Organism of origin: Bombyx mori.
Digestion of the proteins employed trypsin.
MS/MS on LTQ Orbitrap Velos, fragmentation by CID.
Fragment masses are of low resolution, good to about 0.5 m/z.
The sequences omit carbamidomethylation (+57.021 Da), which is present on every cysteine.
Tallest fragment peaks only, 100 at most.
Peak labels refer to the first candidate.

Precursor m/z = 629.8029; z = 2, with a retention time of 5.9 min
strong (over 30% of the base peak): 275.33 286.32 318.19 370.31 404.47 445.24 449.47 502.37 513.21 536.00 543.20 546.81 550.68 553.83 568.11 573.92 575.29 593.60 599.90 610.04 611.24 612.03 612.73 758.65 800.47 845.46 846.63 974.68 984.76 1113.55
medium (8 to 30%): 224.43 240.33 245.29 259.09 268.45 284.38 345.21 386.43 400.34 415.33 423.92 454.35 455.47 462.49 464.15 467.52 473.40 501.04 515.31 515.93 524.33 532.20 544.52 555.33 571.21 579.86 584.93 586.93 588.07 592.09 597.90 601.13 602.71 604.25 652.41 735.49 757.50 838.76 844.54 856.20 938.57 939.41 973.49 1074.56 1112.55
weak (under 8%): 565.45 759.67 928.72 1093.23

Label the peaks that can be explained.
275.33 [y2 +QK], 404.47 [y3 +E], 757.50 [y6 +SEH], 844.54 [y7 +S], 973.49 [y8 +E], 1074.56 [y9 +T], 286.32 [b3 +LAT], 415.33 [b4 +E], 502.37 [b5 +S], 1112.55 [b10], 524.33 [y4-NH3], 652.41 [y5-H2O]

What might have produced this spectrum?
LATESSEHEQK
Conf.: 0.95

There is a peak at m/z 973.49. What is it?
Peak m/z 973.49 -> y8: the last 8 residues (ESSEHEQK), charge 1+.

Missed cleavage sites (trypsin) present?
No.

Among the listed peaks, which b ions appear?
b3, b4, b5 and b10.